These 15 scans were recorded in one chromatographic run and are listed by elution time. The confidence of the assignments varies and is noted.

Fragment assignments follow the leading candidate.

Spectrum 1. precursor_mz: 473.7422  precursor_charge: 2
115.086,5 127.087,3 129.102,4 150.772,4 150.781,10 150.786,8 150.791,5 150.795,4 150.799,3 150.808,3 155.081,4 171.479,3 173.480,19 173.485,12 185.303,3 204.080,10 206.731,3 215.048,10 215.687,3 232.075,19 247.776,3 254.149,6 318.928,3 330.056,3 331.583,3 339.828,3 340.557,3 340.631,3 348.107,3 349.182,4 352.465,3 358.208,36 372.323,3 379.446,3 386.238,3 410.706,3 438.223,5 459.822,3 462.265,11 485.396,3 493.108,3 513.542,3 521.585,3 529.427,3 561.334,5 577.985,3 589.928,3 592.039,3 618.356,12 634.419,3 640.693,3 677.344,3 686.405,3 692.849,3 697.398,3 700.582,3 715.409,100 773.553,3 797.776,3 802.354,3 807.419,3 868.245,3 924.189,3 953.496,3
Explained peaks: internal-PG-CO (127.087) | internal-PG (155.081) | a2 (204.080) | b2 (232.075) | internal-PGV (254.149) | y3 (349.182) | y7^2 (358.208) | y8^2 (438.223) | y4 (462.265) | y5 (561.334) | y6 (618.356) | y7-H2O (697.398) | y7 (715.409)
Candidate peptides:
- AC(cam)PGVISSR [0.99]
Modified residues: carbamidomethylation on C2
Molecular formula: C38H67N13O13S
Share of listed intensity explained: 53%
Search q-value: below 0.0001
From protein: Phosphoglycerate dehydrogenase (CHLRE_07g344550v5, A0A2K3DKU5)
Protein positions: 481-489
Residues the ladder does not order: S7-R9

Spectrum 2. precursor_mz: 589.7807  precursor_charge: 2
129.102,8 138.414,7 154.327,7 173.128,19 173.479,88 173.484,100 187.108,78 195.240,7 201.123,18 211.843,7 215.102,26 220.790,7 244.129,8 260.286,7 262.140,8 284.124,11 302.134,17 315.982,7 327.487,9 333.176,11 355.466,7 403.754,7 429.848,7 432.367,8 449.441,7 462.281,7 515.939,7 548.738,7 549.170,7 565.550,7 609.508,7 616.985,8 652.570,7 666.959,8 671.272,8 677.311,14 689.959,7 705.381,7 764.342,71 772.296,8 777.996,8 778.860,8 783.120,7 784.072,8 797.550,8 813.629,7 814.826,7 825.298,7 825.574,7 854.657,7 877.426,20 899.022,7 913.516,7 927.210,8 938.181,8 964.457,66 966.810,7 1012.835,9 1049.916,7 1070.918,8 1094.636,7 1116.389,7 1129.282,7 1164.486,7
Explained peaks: y1-H2O (129.102) | a2 (187.108) | b2 (215.102) | y2-H2O (244.129) | y2 (262.140) | b3-H2O (284.124) | b3 (302.134) | y3 (333.176) | y6 (677.311) | y7 (764.342) | y8 (877.426) | y9 (964.457)
Candidate peptides:
- DVSLSSQEADK [0.99]
Modified residues: none
Molecular formula: C47H79N13O22
Share of listed intensity explained: 37%
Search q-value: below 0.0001
From protein: Cytokinin riboside 5'-monophosphate phosphoribohydrolase (CHLRE_07g340900v5, A0A2K3DKQ2)
Protein positions: 279-289
Residues the ladder does not order: D1-V2, S6-E8, D10-K11

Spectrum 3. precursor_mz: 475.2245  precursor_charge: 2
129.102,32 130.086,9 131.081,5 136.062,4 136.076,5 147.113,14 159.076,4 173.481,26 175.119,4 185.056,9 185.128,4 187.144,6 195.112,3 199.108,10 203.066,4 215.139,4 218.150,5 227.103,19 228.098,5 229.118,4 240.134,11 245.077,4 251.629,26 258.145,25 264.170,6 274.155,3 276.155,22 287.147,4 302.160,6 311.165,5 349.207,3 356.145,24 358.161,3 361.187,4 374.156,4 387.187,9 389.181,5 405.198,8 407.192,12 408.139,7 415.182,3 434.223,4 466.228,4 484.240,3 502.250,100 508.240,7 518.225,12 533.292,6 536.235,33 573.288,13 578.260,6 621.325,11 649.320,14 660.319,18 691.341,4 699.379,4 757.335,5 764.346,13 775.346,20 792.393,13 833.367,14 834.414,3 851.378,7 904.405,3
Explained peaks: a2 (131.081) | b2 (159.076) | y1 (175.119) | b3-H2O (240.134) | b3 (258.145) | y3 (361.187) | y7-H2O^2 (387.187) | b4 (389.181) | b5 (518.225)
Candidate peptides:
- SAVMEADAR [0.75]
- something else [0.25]
Likely also present: KYDEIDSAPEEK (3+), giving y1 (147.113) | y2 (276.155) | y3 (405.198) | b3 (407.192) | y4 (502.250) | b4 (536.235) | y5 (573.288) | b5 (649.320) | y6 (660.319) | b6 (764.346) | y7 (775.346) | b7 (851.378)

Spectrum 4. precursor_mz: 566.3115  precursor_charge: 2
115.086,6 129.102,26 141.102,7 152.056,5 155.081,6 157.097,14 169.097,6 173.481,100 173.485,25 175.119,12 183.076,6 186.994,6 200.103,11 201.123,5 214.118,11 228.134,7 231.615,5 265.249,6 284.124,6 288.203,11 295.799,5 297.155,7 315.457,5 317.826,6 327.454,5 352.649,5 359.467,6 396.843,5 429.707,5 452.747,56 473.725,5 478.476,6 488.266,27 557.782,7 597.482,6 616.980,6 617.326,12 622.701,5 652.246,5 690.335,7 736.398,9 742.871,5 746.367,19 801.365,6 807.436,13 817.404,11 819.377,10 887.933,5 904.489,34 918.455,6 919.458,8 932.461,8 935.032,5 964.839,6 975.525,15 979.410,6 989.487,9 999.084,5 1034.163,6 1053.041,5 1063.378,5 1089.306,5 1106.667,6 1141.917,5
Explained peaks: a2 (129.102) | b2 (157.097) | internal-AAG (200.103) | b3 (228.134) | internal-PAD (284.124) | y9^2 (452.747) | y10^2 (488.266) | y7 (736.398) | y8 (807.436) | y9 (904.489) | y10 (975.525)
Candidate peptides:
- GVAPADAAGFKK [0.90]
Modified residues: none
Molecular formula: C51H82N14O15
Share of listed intensity explained: 32%
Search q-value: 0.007
From protein: EndoU domain-containing protein (CHLRE_14g631900v5, A8IUR4)
Protein positions: 120-131
Residues the ladder does not order: G1-V2, D6-K12

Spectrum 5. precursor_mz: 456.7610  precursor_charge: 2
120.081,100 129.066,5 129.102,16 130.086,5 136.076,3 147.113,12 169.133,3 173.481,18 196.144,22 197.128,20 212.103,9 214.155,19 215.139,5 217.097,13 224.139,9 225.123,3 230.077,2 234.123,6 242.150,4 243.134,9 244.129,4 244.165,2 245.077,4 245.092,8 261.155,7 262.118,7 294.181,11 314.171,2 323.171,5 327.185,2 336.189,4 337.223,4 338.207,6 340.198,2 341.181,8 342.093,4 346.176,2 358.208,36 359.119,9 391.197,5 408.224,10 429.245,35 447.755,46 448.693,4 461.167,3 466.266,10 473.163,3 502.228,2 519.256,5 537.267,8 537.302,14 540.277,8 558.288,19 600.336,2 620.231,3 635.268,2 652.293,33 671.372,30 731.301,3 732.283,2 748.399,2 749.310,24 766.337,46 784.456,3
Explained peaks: y1-H2O (129.102) | y1-NH3 (130.086) | y1 (147.113) | a2 (214.155) | b2-H2O (224.139) | b2-NH3 (225.123) | b2 (242.150) | y2-NH3 (244.129) | y2 (261.155) | internal-LEA (314.171) | y6-H2O^2 (327.185) | y6^2 (336.189) | b3-H2O (337.223) | b3-NH3 (338.207) | y3-H2O (340.198) | y3-NH3 (341.181) | y3 (358.208) | y4 (429.245) | prec-H2O^2 (447.755) | b4-H2O (466.266) | b5-H2O (537.302) | y5-H2O (540.277) | y5 (558.288) | y6 (671.372) | b7-H2O (748.399) | y7 (784.456)
Candidate peptides:
- QILEAPNK [0.99]
Modified residues: none
Molecular formula: C40H69N11O13
Share of listed intensity explained: 42%
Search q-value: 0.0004
From protein: Plastid lipid-associated protein/fibrillin conserved domain-containing protein (CHLRE_07g325736v5, A0A2K3DJF7)
Protein positions: 152-159
Residues the ladder does not order: none
Likely also present: FNDENFK (2+), giving b2 (262.118) | y2 (294.181) | y3 (408.224) | y4 (537.267) | b5 (620.231) | y5 (652.293) | y6 (766.337)

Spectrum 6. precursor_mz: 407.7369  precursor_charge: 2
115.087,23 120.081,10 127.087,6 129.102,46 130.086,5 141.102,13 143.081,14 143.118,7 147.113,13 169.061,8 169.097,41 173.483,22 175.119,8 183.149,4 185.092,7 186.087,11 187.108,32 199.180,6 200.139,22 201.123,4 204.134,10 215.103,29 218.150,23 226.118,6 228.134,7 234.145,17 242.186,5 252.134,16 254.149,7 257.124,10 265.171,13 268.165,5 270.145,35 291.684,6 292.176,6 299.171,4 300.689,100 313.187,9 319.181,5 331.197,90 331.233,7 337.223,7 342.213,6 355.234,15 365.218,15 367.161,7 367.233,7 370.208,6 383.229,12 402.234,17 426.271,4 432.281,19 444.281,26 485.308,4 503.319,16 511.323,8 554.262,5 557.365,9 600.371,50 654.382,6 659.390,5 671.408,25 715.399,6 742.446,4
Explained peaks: a2 (187.108) | y2-H2O (200.139) | y2-NH3 (201.123) | b2 (215.103) | y2 (218.150) | internal-PAT-H2O (252.134) | internal-PAT (270.145) | y6-H2O^2 (291.684) | y6-NH3^2 (292.176) | y6^2 (300.689) | y3 (331.233) | internal-PATI (383.229) | y4 (432.281) | y5-H2O (485.308) | y5 (503.319) | internal-PATIK (511.323) | y6 (600.371) | y7 (715.399)
Candidate peptides:
- VDPATIKA [0.99]
Modified residues: none
Molecular formula: C36H63N9O12
Share of listed intensity explained: 40%
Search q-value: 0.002
From protein: NADH:flavin oxidoreductase/NADH oxidase N-terminal domain-containing protein (CHLRE_17g727300v5, A8J6R7)
Protein positions: 384-391
Residues the ladder does not order: K7-A8
Likely also present: AANILPSK (2+), giving b2 (143.081) | y1 (147.113) | y2 (234.145) | b3 (257.124) | y3 (331.197) | b4 (370.208) | y4 (444.281) | y5 (557.365) | y6 (671.408) | y7 (742.446)

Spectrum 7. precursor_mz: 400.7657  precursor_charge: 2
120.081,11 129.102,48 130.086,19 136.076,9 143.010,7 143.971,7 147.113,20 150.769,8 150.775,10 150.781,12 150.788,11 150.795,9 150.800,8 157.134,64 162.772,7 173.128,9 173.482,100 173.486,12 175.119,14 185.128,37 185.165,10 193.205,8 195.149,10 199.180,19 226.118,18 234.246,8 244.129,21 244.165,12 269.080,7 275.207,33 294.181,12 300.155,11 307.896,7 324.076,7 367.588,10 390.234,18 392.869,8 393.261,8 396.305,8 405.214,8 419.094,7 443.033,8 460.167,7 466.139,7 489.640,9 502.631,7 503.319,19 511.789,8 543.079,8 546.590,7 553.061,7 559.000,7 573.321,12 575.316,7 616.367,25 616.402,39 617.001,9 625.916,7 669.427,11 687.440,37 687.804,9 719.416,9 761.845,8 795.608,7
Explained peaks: y1-H2O (129.102) | y1-NH3 (130.086) | y1 (147.113) | a2 (157.134) | b2 (185.128) | y2 (275.207) | y3 (390.234) | y4 (503.319) | y5 (616.402) | y6-H2O (669.427) | y6 (687.440)
Candidate peptides:
- LALLDKK [0.99]
Modified residues: none
Molecular formula: C37H69N9O10
Share of listed intensity explained: 36%
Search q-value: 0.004
From protein: Nop domain-containing protein (CHLRE_10g441400v5, A0A2K3DAI9)
Protein positions: 86-92
Residues the ladder does not order: none

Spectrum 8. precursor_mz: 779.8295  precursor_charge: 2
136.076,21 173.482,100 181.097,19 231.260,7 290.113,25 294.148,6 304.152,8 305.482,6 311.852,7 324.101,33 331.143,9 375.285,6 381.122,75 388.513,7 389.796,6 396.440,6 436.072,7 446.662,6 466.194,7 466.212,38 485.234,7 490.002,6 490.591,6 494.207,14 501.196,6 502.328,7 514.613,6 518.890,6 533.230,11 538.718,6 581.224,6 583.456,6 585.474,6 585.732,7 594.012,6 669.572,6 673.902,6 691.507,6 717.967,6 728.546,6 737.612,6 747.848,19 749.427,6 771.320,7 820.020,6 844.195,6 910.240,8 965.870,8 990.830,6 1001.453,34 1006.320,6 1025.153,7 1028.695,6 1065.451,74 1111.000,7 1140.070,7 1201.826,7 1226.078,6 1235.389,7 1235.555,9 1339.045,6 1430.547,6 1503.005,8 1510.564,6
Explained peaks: imm. Y (136.076) | y2 (294.148) | b2 (324.101) | internal-C(cam)GI (331.143) | b3 (381.122) | y4 (466.194) | a4 (466.212) | internal-PSSNV (485.234) | b4 (494.207) | y10^2 (533.230) | y5 (581.224) | prec-NH3^2 (771.320) | y10-CH4SO (1001.453) | y10 (1065.451) | y12 (1235.555)
Candidate peptides:
- YC(cam)GIPSSNVDGDM(ox)K [0.90]
Modified residues: carbamidomethylation on C2 and oxidation on M13
Molecular formula: C63H99N17O25S2
Share of listed intensity explained: 43%
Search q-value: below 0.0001
From protein: Uncharacterized protein (CHLRE_09g406600v5, A8J7S1)
Protein positions: 319-332
Residues the ladder does not order: Y1-C2, P5-V9, G11-D12, M13-K14

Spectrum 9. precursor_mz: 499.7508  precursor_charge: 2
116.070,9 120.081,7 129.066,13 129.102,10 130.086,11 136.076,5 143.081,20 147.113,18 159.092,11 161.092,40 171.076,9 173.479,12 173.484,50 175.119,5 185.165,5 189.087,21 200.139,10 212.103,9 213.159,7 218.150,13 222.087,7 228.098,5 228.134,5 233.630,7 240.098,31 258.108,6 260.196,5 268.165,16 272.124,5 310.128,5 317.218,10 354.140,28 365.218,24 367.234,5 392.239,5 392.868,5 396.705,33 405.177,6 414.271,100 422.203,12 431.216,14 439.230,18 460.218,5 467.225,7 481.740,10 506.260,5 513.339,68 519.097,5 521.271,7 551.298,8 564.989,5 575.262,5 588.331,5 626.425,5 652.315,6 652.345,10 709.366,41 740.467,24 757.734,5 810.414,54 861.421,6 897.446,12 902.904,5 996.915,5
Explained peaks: imm. F (120.081) | y1-H2O (129.102) | y1-NH3 (130.086) | y1 (147.113) | imm. W (159.092) | a2 (161.092) | b2-H2O (171.076) | b2 (189.087) | y2-H2O (200.139) | y2 (218.150) | b3-H2O (272.124) | y3 (365.218) | y7-H2O^2 (396.705) | y4 (551.298) | y5 (652.345) | y6 (709.366) | y7 (810.414) | y8 (897.446)
Candidate peptides:
- TSTGTWFAK [0.99]
Modified residues: none
Molecular formula: C46H67N11O14
Share of listed intensity explained: 36%
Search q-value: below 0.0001
From protein: procollagen-proline 4-dioxygenase (CHLRE_03g160200v5, A8J7D3)
Protein positions: 94-102
Residues the ladder does not order: none
Likely also present: EQNIVPGIK (2+), giving b2 (258.108) | y2 (260.196) | y3 (317.218) | y4 (414.271) | y5 (513.339) | y6 (626.425) | y7 (740.467)

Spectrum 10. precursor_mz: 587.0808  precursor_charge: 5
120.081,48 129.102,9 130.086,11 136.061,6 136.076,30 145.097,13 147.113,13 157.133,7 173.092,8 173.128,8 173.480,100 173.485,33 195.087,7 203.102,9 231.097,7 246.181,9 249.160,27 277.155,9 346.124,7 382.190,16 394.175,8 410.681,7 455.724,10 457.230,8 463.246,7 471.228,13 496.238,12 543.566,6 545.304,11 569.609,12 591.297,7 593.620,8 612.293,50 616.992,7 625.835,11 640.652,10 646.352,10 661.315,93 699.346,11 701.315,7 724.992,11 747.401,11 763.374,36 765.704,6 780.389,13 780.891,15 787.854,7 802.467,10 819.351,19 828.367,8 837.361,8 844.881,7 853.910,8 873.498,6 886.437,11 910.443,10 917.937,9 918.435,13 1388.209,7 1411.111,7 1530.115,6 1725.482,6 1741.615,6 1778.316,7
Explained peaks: imm. F (120.081) | y1-H2O (129.102) | y1-NH3 (130.086) | imm. Y (136.076) | y1 (147.113) | internal-GH (195.087) | internal-TE-CO (203.102) | internal-TE (231.097) | y2 (246.181) | a2 (249.160) | b2 (277.155) | internal-TED (346.124) | y13^3 (463.246) | y16^3 (569.609) | y18^3 (612.293) | y12^2 (625.835) | y19^3 (661.315) | y15^2 (780.389) | y15^2+i (780.891) | b7-H2O (819.351) | b7 (837.361) | y16^2 (853.910) | y18^2 (917.937) | y18^2+i (918.435)
Candidate peptides:
- YITEDQSLFGAM(ox)DGHGPHGHLVSGYVK [0.90]
Modified residues: oxidation on M12
Molecular formula: C130H191N35O41S
Share of listed intensity explained: 48%
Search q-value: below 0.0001
From protein: PPM-type phosphatase domain-containing protein (CHLRE_01g030200v5, A8HQG8)
Protein positions: 173-199
Residues the ladder does not order: Y1-I2, T3-S7, G10-A11, D13-G14, G16-Y25

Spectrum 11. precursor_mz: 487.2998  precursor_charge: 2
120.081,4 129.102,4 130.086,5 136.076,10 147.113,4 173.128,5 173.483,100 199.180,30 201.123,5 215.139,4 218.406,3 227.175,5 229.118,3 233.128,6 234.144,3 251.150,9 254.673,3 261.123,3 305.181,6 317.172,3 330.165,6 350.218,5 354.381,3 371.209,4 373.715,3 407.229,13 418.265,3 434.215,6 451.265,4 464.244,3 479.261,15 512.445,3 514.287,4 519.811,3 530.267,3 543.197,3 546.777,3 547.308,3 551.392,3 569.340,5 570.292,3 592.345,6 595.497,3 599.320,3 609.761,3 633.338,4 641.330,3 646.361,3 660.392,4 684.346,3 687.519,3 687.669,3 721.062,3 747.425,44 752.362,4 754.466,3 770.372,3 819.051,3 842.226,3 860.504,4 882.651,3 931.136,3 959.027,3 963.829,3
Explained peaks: y1-H2O (129.102) | y1-NH3 (130.086) | y1 (147.113) | a2 (199.180) | y4-NH3^2 (201.123) | b2 (227.175) | y2 (234.144) | y3 (305.181) | internal-SLE (330.165) | y4 (418.265) | y5 (547.308) | y6 (660.392) | y7 (747.425) | y8 (860.504)
Candidate peptides:
- LISLELASK [0.99]
Modified residues: none
Molecular formula: C44H80N10O14
Share of listed intensity explained: 29%
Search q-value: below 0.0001
From protein: Protein arginine N-methyltransferase 2 (CHLRE_01g050050v5, A0A2K3E803)
Protein positions: 351-359
Residues the ladder does not order: none

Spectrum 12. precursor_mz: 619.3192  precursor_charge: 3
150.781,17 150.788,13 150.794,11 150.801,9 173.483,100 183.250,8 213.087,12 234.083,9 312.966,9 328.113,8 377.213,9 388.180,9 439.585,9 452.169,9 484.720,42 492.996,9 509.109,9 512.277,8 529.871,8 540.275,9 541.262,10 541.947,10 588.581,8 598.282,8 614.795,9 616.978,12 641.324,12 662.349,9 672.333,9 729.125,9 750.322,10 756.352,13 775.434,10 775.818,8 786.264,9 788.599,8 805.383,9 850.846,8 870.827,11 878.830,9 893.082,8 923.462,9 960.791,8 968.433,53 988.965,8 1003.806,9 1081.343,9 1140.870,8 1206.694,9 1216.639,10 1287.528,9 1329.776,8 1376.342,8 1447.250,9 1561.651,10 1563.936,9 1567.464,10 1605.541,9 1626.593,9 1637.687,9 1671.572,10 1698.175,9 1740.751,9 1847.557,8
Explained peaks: internal-PDD (328.113) | y3 (377.213) | y8^2 (484.720) | y4 (540.275) | y9^2 (541.262) | y5 (641.324) | y6 (756.352) | b8 (775.434) | y8 (968.433)
Candidate peptides:
- LGSYALIGLPDDTYTTR [0.90]
Modified residues: none
Molecular formula: C83H130N20O28
Share of listed intensity explained: 22%
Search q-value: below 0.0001
Residues the ladder does not order: L1-G8, P10-D11, T15-R17

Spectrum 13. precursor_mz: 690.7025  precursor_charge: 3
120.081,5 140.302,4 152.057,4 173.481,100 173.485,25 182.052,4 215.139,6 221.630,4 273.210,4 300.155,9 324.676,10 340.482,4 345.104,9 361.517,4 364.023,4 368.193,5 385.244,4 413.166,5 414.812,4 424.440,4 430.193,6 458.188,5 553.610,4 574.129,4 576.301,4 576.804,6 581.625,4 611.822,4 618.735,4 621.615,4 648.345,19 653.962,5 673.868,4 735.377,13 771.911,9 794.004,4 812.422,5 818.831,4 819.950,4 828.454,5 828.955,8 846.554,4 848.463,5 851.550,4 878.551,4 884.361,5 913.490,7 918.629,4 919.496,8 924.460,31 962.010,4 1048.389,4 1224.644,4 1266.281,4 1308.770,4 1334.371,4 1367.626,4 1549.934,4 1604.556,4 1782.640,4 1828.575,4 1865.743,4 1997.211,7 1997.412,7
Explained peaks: imm. F (120.081) | y6^2 (324.676) | y7^2 (368.193) | b9^2 (576.301) | b9^2+i (576.804) | b10^2 (611.822) | y6 (648.345) | y7 (735.377) | b6 (812.422) | y8 (848.463) | y16^2 (913.490) | y9 (919.496) | y17^2 (962.010)
Candidate peptides:
- FPWRPQPLEALSPFTAGR [0.90]
Modified residues: none
Molecular formula: C98H144N26O24
Share of listed intensity explained: 20%
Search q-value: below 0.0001
From protein: Thioredoxin domain-containing protein (CHLRE_02g094100v5, A8I9L1)
Protein positions: 325-342
Residues the ladder does not order: W3-Q6, P7-E9, P13-R18

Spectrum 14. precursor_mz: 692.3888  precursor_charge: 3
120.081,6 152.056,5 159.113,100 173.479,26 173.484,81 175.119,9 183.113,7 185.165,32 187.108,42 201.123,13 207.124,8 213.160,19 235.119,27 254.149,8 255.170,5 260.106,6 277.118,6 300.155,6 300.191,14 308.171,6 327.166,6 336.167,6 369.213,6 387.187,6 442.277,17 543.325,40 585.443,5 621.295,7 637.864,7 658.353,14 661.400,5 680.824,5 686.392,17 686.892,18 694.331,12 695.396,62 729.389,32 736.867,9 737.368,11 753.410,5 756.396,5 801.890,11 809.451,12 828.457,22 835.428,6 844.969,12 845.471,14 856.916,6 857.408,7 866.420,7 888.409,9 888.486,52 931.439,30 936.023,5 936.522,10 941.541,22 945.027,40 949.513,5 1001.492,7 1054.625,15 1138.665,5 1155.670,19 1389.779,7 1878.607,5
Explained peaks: a2 (159.113) | y1 (175.119) | internal-LS-H2O (183.113) | internal-VL-CO (185.165) | b2 (187.108) | internal-LS (201.123) | internal-PH-CO (207.124) | internal-VL (213.160) | internal-PH (235.119) | internal-ALD (300.155) | b3 (300.191) | internal-PHT (336.167) | b4-H2O (369.213) | internal-SALD (387.187) | y4 (442.277) | y5 (543.325) | y12-H2O^2 (637.864) | y6 (658.353) | internal-PHTLLV (661.400) | y13^2 (695.396) | y7 (729.389) | y15^2 (809.451) | y8 (828.457) | y16^2 (844.969) | y16^2+i (845.471) | y17^2 (888.486) | y18-H2O^2 (936.023) | y18-NH3^2 (936.522) | y9 (941.541) | y18^2 (945.027) | y10 (1054.625) | y11 (1155.670) | y13 (1389.779)
Candidate peptides:
- SVLSALDPHTLLVADTPLGR [0.99]
Modified residues: none
Molecular formula: C92H155N25O29
Share of listed intensity explained: 67%
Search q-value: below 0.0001
From protein: Uncharacterized protein (CHLRE_12g547150v5, A0A2K3D6H0)
Protein positions: 139-158
Residues the ladder does not order: S1-V2, L6-D7, P8-H9, P17-G19

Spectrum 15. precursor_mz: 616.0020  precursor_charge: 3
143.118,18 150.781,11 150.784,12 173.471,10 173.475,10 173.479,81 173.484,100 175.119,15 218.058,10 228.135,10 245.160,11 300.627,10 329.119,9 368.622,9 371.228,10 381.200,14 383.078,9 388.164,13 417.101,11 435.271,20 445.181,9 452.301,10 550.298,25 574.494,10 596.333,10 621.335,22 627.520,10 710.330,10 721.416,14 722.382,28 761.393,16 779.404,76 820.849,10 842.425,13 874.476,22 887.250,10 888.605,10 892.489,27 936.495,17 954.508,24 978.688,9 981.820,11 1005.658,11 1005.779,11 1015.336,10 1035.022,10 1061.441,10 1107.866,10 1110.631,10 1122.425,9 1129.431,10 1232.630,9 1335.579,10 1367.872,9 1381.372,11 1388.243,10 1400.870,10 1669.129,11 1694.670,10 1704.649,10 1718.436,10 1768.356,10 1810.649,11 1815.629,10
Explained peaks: a2 (143.118) | y1 (175.119) | b3 (228.135) | internal-GSLL (371.228) | y7-H2O^2 (381.200) | b4 (388.164) | y3 (435.271) | y4 (550.298) | y5 (621.335) | b8-H2O (710.330) | y6 (722.382) | y7-H2O (761.393) | y7 (779.404) | y8-H2O (874.476) | y8 (892.489) | b10-H2O (936.495) | b10 (954.508)
Candidate peptides:
- GLGC(cam)PVGSLLLGTADFIR [0.99]
Modified residues: carbamidomethylation on C4
Molecular formula: C82H136N22O24S
Share of listed intensity explained: 36%
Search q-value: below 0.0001
From protein: Aromatic amino acid beta-eliminating lyase/threonine aldolase domain-containing protein (CHLRE_10g423550v5, A8ICF1)
Protein positions: 213-230
Residues the ladder does not order: G1-G3, P5-L10, F16-I17

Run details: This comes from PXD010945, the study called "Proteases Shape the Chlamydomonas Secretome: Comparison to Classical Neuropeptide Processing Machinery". The biological source of the sample is Chlamydomonas reinhardtii. Sample conditions: material: soluble secretome of mating gametes; extract: SDS-PAGE gel slice, tryptic digest. Proteins were cut into peptides with trypsin. Peptides were fragmented with HCD and the spectra were recorded on Orbitrap Fusion.